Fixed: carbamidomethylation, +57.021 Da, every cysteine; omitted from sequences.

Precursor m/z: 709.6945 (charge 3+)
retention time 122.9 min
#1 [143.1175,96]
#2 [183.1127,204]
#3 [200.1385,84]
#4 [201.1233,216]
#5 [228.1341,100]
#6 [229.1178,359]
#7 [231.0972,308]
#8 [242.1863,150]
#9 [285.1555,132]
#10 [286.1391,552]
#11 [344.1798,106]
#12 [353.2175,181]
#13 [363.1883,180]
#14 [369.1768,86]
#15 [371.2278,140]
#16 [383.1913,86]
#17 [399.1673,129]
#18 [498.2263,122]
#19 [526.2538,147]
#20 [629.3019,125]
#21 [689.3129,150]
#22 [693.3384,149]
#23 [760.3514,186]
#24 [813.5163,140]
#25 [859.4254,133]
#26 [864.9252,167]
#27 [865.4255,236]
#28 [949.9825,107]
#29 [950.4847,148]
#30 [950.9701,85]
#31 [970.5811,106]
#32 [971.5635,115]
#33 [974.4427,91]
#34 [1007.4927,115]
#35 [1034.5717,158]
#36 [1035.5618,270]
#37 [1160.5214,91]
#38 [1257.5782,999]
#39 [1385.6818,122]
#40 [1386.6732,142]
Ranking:
#1 LDGLTEIKPWDVAYYSEK (prob. 99%)
PTMs: none
Chemical formula: C99H147N21O31
Calculated monoisotopic mass: 2126.0572 Da
Mass error: +2.1 ppm
Intensity explained: 74%
Backbone bonds with an ion: 13 of 17
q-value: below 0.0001
Protein: Peptidyl-dipeptidase (dcp, Q6MII6)
Species: Bdellovibrio bacteriovorus
What each peak is:
| m/z | ion |
|---|---|
| 201.1233 | a2 |
| 229.1178 | b2 |
| 231.0972 | int. TE |
| 242.1863 | int. IK |
| 286.1391 | b3 |
| 344.1798 | int. LTE |
| 353.2175 | int. EIK-18 |
| 363.1883 | y3 |
| 371.2278 | int. EIK |
| 399.1673 | int. PWD |
| 526.2538 | y4 |
| 689.3129 | y5 |
| 693.3384 | y11^2+ |
| 760.3514 | y6 |
| 859.4254 | y7 |
| 864.9252 | y14^2+ |
| 865.4255 | y14^2+ iso1 |
| 949.9825 | y16^2+ |
| 950.4847 | y16^2+ iso1 |
| 974.4427 | y8 |
| 1007.4927 | y17^2+ |
| 1160.5214 | y9 |
| 1257.5782 | y10 |
| 1385.6818 | y11 |
| 1386.6732 | y11 iso1 |

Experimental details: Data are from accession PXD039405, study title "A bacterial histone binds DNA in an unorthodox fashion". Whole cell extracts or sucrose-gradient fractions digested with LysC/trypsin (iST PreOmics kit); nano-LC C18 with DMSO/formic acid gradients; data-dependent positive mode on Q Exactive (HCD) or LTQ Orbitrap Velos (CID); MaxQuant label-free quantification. The protein sample was treated with trypsin for digestion. How were the ions fragmented? By HCD.